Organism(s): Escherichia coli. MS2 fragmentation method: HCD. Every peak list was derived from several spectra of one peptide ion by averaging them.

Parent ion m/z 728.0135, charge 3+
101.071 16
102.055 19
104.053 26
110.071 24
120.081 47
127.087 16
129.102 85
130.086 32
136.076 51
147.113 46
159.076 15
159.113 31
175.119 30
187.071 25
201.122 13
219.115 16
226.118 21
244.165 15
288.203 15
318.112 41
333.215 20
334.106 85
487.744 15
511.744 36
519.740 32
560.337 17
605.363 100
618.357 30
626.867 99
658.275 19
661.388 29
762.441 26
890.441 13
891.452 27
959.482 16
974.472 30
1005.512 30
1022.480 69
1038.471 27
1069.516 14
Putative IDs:
- DT(+43.01)NGNLYAADVNETTGAVSVK (probable, 90%)
Calculated monoisotopic mass: 2181.0186 Da | Share of listed intensity explained: 30% | Backbone bonds with an ion: 8 of 20 | Protein: Flagellin (fliC, P04949) | Location: 322-342 | Order not shown by the fragments: D1-L6, Y7-V11, G16-V18, S19-V20
Explained peaks:
147.11 → y1
333.22 → y3
560.34 → y6
661.39 → y7
762.44 → y8
891.45 → y9
1005.51 → y10
658.28 → b6
129.10 → y1-H2O
130.09 → y1-NH3
102.06 → immonium E
136.08 → immonium Y